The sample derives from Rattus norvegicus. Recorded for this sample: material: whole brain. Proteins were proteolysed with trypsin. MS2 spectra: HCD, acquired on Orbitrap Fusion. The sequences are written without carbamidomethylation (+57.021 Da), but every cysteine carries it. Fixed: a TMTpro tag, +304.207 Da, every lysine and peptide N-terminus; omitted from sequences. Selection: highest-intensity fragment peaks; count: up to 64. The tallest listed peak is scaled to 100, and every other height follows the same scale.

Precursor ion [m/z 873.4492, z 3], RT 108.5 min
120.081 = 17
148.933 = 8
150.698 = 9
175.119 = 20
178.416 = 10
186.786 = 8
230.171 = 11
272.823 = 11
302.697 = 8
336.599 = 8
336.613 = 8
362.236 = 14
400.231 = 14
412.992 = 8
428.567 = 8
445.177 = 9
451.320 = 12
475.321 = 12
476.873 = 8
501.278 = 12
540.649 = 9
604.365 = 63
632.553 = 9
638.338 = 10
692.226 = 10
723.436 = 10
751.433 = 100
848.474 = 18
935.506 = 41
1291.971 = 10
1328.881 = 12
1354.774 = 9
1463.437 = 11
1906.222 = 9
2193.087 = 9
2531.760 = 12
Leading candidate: GLEFPM[Oxidation]TDLDMLSPIHTPQR
Match probability: 55%
Other possibilities: GLEFPMTDLDM[Oxidation]LSPIHTPQR, probability 45%
Source protein: Target of myb1 homolog (Chicken), isoform CRA_a (Tom1, A6JY95)
Organism: Rattus norvegicus
Observed mass: 2617.326 Da
Peak assignments (best match): 751.433 = b4; 604.365 = b3; 935.506 = y8; 175.119 = y1; 120.081 = immonium F; 362.236 = b1; 400.231 = y3; 475.321 = b2; 501.278 = y4; 638.338 = y5; 723.436 = a4